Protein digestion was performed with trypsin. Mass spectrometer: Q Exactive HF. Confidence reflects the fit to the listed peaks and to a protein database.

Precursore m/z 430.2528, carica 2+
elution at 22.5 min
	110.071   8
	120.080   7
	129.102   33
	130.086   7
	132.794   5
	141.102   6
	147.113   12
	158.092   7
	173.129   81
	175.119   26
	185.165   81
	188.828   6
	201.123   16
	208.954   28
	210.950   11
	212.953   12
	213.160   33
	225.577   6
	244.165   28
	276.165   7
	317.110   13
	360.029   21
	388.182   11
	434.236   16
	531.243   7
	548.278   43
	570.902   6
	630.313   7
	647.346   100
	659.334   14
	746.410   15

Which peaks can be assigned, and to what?
175.119 y1, 276.165 y2, 434.236 y4, 548.278 y5, 647.346 y6, 746.410 y7, 213.160 b2, 158.092 y1-NH3, 185.165 a2

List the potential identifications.
- LVVNSATR 0.99

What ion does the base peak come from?
m/z 647.346 is due to y6, that is, the last 6 residues (VNSATR), charge 1+.

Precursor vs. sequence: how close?
Theoretical m/z = 430.2534, thus error = -1.5 ppm.